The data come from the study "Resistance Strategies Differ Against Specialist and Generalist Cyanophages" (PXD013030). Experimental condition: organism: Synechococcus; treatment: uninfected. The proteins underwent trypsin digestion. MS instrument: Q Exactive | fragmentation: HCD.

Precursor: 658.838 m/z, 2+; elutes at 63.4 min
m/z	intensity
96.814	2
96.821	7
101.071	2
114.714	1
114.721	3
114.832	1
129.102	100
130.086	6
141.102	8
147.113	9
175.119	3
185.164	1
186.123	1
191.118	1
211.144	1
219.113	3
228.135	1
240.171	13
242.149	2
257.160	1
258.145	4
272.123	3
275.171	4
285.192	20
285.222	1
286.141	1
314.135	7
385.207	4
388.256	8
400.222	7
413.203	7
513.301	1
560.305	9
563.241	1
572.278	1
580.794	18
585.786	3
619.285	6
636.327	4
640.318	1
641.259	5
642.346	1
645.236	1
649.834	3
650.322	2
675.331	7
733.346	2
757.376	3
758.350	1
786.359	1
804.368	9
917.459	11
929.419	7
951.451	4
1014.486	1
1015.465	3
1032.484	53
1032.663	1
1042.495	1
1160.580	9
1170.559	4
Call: (cam)-VKDLEDGDLQK
Est. probability: 65%
Measured neutral mass: 1315.661 Da
Peak assignments:
m/z 147.113: y1
m/z 275.171: y2
m/z 388.256: y3
m/z 560.305: y5
m/z 675.331: y6
m/z 804.368: y7
m/z 917.459: y8
m/z 1032.484: y9
m/z 1160.580: y10
m/z 580.794: y10++
m/z 285.192: b2
m/z 400.222: b3
m/z 513.301: b4
m/z 642.346: b5
m/z 757.376: b6
m/z 929.419: b8
m/z 1170.559: b10
m/z 585.786: b10++
m/z 130.086: y1-NH3
m/z 257.160: y2-H2O
m/z 258.145: y2-NH3
m/z 786.359: y7-H2O
m/z 1015.465: y9-NH3
m/z 572.278: y10-NH3++
m/z 129.102: a1
m/z 649.834: precursor-H2O++
m/z 650.322: precursor-NH3++
m/z 242.149: internal-LQ
m/z 286.141: internal-GDL
m/z 101.071: Imm-Q